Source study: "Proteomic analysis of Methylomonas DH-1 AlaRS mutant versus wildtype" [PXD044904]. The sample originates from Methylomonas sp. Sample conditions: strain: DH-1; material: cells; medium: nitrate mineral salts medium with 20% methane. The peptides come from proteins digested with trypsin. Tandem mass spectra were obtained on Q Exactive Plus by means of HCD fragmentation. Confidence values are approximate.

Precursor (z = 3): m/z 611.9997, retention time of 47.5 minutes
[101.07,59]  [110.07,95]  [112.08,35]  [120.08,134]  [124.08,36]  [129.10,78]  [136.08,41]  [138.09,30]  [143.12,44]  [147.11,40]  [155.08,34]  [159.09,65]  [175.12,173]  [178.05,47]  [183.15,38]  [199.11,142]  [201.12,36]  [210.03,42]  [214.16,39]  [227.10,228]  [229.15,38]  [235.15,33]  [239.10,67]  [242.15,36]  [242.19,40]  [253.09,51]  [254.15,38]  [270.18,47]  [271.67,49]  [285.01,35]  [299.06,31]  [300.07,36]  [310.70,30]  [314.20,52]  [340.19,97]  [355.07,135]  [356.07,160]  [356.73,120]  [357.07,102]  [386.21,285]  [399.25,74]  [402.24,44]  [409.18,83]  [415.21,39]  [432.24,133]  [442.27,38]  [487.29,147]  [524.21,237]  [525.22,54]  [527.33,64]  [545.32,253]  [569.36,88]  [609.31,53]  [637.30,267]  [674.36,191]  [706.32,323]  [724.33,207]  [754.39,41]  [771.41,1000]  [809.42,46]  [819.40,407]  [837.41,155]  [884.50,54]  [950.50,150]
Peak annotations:
- 110.07: immonium H
- 129.10: a1
- 159.09: immonium W
- 175.12: y1
- 199.11: int. PE-28
- 201.12: int. IS
- 227.10: int. PE
- 253.09: int. DH
- 340.19: int. IPE
- 386.21: y6^2
- 409.18: b3
- 415.21: y3-17
- 432.24: y3
- 524.21: b4
- 545.32: y4
- 637.30: b5
- 674.36: y5
- 706.32: b6-18
- 724.33: b6
- 754.39: y6-17
- 771.41: y6
- 819.40: b7-18
- 837.41: b7
- 884.50: y7
- 950.50: b8
Potential peptides:
- (+57.02)-VDHDISLLIPEIWAR	medium
- VDH(+57.02)DISLLIPEIWAR	very low
Localization is not certain.
Observed mass: 1832.977 Da